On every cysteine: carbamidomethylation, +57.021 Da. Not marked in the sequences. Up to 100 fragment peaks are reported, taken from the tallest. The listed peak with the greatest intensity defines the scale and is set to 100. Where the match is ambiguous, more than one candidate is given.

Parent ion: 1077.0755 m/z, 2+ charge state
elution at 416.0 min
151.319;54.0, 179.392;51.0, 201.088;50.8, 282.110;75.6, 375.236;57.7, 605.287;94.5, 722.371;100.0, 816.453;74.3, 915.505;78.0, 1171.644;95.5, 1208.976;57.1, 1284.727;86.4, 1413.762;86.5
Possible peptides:
1) [Gln->pyro-Glu]-QLVDTTVEIANAVGAAEIISR 90%
Modifications: cyclisation to pyroglutamate on the N-terminus | Molecular formula: C93H157N25O33 | Precursor mass error: -0.5 ppm | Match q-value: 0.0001 | Protein: Splicing factor 3B subunit 1 (TRIADDRAFT_54034, B3RQX5) | Residues: 750-770 | Measured neutral mass: 2152.136 Da | Stretches of unproven order: Q1-V7, A10-V13, G14-I18, I19-R21
Explained peaks: [(201.09, "AE internal"), (375.24, "y(3)"), (722.37, "b(7)-18"), (816.45, "y(8)"), (1171.64, "y(12)"), (1284.73, "y(13)"), (1413.76, "y(14)")]

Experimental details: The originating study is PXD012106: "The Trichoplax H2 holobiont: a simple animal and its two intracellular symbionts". Taxon: Trichoplax sp. H2. Experimental condition: material: whole animals. Proteins were cut into peptides with trypsin. The instrument was Q Exactive, and the fragmentation method was HCD.